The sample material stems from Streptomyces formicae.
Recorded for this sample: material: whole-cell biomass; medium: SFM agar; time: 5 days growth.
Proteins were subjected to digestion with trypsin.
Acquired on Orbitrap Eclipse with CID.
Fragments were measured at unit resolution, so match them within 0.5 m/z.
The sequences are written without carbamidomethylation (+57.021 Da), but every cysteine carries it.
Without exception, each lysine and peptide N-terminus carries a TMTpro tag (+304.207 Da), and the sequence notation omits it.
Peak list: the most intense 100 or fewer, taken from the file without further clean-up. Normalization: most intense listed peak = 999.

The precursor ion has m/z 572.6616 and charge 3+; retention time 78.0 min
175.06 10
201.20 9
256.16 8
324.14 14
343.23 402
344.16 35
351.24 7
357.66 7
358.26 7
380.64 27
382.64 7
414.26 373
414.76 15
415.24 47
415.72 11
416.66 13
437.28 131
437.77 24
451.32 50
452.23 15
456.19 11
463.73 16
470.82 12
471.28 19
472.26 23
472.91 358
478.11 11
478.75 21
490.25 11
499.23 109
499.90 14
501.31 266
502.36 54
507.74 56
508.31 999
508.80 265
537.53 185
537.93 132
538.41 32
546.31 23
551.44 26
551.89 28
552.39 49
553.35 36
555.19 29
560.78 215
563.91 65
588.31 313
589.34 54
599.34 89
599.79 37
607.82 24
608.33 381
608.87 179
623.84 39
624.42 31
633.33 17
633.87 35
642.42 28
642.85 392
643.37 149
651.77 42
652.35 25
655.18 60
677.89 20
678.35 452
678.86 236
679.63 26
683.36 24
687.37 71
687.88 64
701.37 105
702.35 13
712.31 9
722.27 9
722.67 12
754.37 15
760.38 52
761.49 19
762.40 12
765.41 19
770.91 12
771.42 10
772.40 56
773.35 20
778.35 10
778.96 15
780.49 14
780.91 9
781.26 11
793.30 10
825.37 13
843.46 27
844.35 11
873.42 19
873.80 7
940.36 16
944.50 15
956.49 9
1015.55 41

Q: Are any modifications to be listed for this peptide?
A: None.

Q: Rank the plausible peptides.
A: NGNGLLAALSSAPAR [0.99]

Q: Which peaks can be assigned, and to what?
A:
ion	m/z
y3	343.23
y4	414.26
y5	501.31
y6	588.31
y7	701.37
y8	772.40
y9	843.46
y10(2+)	478.75
y12(2+)	563.91
b5	760.38
b6(2+)	437.28
b7(2+)	472.91
b8	1015.55
b8(2+)	508.31
b10(2+)	608.33
b12(2+)	687.37
y7-H2O	683.36
b8-H2O(2+)	499.23
b10-H2O(2+)	599.34
b11-H2O(2+)	642.85
b12-H2O(2+)	678.35
y5 iso1	502.36
y6 iso1	589.34
y7 iso1	702.35
b5 iso1	761.49
y8 iso1	773.35
y9 iso1	844.35

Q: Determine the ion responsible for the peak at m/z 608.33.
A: The signal at m/z 608.33 corresponds to b10(2+), namely the first 10 residues (NGNGLLAALS), charge 2+.

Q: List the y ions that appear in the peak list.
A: y3, y4, y5, y6, y7, y8, y9, y10 and y12.

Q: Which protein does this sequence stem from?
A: 6-phosphogluconolactonase (pgl, A0A291Q556), residues 47 to 61.

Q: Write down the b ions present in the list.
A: b5, b6, b7, b8, b10 and b12.